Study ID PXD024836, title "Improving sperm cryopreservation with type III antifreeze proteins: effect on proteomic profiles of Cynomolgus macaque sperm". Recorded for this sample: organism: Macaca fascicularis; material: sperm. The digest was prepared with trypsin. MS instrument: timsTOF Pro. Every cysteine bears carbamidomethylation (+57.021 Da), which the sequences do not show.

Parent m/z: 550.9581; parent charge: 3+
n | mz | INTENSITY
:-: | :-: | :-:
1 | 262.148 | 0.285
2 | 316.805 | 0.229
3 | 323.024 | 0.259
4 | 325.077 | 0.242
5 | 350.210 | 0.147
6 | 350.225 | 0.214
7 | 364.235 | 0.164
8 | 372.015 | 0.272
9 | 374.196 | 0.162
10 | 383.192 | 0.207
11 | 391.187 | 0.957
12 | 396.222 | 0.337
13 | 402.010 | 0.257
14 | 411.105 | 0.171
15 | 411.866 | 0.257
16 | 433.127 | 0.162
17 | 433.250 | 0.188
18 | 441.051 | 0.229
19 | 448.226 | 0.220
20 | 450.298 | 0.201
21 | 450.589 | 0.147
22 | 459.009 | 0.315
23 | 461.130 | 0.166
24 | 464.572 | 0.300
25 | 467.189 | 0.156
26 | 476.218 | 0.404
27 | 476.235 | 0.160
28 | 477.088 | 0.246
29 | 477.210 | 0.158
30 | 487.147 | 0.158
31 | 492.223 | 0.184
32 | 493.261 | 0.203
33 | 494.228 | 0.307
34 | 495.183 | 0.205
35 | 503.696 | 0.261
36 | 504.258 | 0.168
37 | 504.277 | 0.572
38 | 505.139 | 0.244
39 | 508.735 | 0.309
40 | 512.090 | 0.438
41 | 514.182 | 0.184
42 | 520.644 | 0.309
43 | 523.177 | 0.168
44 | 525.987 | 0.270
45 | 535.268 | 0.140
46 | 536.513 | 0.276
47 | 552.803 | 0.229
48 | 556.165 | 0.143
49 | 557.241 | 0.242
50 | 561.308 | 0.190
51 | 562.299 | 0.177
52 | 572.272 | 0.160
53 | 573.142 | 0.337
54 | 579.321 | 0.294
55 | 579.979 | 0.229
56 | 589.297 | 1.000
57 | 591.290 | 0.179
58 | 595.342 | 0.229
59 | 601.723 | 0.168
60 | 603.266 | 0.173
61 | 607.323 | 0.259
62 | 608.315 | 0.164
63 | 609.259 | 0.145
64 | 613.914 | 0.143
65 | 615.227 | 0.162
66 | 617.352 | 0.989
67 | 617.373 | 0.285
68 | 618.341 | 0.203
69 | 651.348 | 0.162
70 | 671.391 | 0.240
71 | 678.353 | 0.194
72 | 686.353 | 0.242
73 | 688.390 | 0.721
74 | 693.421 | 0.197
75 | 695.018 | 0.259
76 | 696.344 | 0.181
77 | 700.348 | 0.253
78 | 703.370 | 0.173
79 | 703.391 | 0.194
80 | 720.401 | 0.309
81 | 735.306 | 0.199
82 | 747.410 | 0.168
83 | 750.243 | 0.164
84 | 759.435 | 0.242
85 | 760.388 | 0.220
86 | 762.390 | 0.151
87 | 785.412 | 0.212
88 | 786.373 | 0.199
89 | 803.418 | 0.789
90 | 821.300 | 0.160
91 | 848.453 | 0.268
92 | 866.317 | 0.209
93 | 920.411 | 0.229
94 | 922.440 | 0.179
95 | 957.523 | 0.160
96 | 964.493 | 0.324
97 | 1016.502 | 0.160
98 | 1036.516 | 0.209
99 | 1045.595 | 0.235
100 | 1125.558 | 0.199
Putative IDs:
1. EQVHLIQN(deam)AIIESR - very high, 99%
Modifications: deamidation on N8 | Formula: C71H119N21O24 | Share of listed intensity explained: 32% | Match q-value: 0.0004 | Precursor neutral mass: 1649.852 Da
Matched peaks: 262.148: y2+; 391.187: y3+; 504.277: y4+; 617.352: y5+; 688.390: y6+; 803.418: y7+; 579.321: y10++; 494.228: b4+; 607.323: b5+; 720.401: b6+; 848.453: b7+; 785.412: y7-H2O+; 476.218: b4-H2O+; 477.210: b4-NH3+; 589.297: b5-H2O+; 703.370: b6-NH3+; 1016.502: b9-H2O+; 686.353: b12-H2O++